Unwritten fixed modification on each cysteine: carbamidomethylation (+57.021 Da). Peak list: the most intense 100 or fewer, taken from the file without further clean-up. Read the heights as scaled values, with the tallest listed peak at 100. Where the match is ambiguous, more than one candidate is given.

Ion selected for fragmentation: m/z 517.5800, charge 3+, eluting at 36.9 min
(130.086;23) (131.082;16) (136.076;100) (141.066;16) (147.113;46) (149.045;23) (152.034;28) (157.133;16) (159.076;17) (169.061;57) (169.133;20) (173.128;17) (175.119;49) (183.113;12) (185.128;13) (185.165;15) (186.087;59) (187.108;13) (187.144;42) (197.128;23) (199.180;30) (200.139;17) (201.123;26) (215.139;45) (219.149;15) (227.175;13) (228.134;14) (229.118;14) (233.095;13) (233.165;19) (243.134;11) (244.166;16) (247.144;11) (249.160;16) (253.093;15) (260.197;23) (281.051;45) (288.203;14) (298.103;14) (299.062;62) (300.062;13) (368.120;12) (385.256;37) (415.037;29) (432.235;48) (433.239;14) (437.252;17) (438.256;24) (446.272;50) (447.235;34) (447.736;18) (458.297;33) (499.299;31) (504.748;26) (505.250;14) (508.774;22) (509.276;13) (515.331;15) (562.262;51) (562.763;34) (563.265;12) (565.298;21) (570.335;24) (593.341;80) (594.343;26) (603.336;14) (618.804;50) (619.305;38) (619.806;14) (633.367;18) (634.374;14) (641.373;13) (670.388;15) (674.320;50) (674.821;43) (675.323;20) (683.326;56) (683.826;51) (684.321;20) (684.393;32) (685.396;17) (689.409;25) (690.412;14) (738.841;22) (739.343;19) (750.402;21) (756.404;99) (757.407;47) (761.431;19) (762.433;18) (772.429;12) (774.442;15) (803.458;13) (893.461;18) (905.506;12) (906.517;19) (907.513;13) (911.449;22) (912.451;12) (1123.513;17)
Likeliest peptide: GQELDDHYFGTIR
Est. probability: 0.99
Mods: none | Formula: C68H99N19O23 | Calculated mass: 1549.7161 Da | Intensity explained: 45% | Bonds covered: 10 of 12 | Neutral mass: 1549.718 Da | Order not shown by the fragments: G1-Q2, G10-T11
Ions assigned: Imm-Y at 136.076, b(2)-NH3 at 169.061, y(1) at 175.119, b(2) at 186.087, y(2) at 288.203, b(3)-NH3 at 298.103, int DDH at 368.120, y(4) at 446.272, y(7)++ at 447.235, y(7)++ 13C at 447.736, y(8)++ at 504.748, y(8)++ 13C at 505.250, y(9)++ at 562.262, y(9)++ 13C at 562.763, y(9)++ 13C2 at 563.265, y(5) at 593.341, y(5) 13C at 594.343, y(10)++ at 618.804, y(10)++ 13C at 619.305, y(10)++ 13C2 at 619.806, y(11)-H2O++ at 674.320, y(11)-H2O++ 13C at 674.821, y(11)-H2O++ 13C2 at 675.323, y(11)++ at 683.326, y(11)++ 13C at 683.826, y(12)-NH3++ at 738.841, y(12)-NH3++ 13C at 739.343, y(6) at 756.404, y(6) 13C at 757.407, y(7) at 893.461, y(9) at 1123.513

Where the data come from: The proteins were cleaved with trypsin. MS/MS on Orbitrap Fusion, fragmentation by HCD.